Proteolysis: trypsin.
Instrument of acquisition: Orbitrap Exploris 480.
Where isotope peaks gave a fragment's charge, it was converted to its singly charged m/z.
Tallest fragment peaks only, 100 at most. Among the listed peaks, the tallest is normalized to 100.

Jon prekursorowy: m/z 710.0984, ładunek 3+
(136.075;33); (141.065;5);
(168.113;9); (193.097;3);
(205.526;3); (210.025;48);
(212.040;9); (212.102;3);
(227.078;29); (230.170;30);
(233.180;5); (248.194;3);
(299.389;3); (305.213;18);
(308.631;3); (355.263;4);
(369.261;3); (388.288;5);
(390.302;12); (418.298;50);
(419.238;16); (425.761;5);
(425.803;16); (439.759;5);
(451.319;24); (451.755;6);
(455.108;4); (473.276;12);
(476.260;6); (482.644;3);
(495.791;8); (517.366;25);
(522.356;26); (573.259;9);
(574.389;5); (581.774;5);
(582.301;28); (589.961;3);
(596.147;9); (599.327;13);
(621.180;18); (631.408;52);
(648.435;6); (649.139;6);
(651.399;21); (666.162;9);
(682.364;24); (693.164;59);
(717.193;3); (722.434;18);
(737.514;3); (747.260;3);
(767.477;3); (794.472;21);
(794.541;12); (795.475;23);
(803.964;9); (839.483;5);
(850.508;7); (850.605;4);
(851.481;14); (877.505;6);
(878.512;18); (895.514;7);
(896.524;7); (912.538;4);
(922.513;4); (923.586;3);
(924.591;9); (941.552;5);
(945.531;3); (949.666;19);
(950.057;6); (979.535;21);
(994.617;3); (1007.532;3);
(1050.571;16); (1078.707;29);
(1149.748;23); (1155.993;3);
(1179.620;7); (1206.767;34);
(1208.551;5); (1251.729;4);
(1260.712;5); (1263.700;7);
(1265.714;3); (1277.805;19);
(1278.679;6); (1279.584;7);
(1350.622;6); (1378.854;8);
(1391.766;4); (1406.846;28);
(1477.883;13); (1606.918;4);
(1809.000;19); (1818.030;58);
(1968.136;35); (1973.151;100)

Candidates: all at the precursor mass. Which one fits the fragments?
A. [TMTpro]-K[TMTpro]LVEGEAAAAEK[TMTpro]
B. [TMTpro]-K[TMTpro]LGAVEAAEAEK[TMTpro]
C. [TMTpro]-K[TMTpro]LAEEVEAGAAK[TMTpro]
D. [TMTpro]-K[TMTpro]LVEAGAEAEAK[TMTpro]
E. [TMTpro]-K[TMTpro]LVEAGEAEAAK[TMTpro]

The peptide is [TMTpro]-K[TMTpro]LVEAGAEAEAK[TMTpro] (D).

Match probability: 99%
Ion assignments:
* 305.213 = whole tag
* 369.261 = b_1^2
* 425.803 = b_2^2
* 451.319 = y_1
* 522.356 = y_2
* 651.399 = y_3
* 722.434 = y_4
* 737.514 = b_1
* 803.964 = b_10^2
* 839.483 = b_11^2
* 850.605 = b_2
* 851.481 = y_5
* 922.513 = y_6
* 949.666 = b_3
* 979.535 = y_7
* 1050.571 = y_8
* 1078.707 = b_4
* 1149.748 = b_5
* 1179.620 = y_9
* 1206.767 = b_6
* 1277.805 = b_7
* 1278.679 = y_10
* 1378.854 = a_8
* 1391.766 = y_11
* 1406.846 = b_8
* 1477.883 = b_9
* 1606.918 = b_10